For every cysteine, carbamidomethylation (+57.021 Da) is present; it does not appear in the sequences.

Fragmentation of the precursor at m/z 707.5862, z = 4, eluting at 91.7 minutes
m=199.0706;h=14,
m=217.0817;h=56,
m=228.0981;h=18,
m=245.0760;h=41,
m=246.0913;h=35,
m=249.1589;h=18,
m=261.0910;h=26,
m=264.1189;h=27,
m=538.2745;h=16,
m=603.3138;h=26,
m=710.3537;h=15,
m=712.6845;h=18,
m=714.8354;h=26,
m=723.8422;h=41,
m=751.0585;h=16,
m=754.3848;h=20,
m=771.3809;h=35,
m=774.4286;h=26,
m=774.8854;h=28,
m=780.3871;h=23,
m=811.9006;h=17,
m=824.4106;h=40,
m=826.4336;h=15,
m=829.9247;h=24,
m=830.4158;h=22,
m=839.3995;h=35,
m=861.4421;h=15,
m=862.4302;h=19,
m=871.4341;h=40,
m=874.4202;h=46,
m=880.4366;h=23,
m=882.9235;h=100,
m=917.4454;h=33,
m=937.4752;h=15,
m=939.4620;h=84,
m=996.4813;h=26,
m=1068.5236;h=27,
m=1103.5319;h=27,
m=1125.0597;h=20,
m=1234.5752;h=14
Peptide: DEGNYLDDALVKQDAQDLYEAGEKK 0.90
Mods: none
Formula: C121H187N31O47
Mass error: -1.4 ppm
Matched intensity: 20%
Neutral mass: 2826.316 Da
Assigned peaks: 217.0817 is a_2 | 245.0760 is b_2 | 824.4106 is y_7 | 1068.5236 is y_19 2+ | 1125.0597 is y_20 2+ | 712.6845 is y_19 3+ | 811.9006 is y_14 2+ | 861.4421 is y_15 2+

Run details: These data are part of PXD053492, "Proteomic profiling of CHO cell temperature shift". Material from Cricetulus griseus was analysed. Recorded for this sample: strain: CHO-K1 (monoclonal antibody producing); material: cells; medium: SFM-II; treatment: 37 °C (no shift). Digested with trypsin. The instrument in this experiment was Orbitrap Eclipse; ions were fragmented by HCD.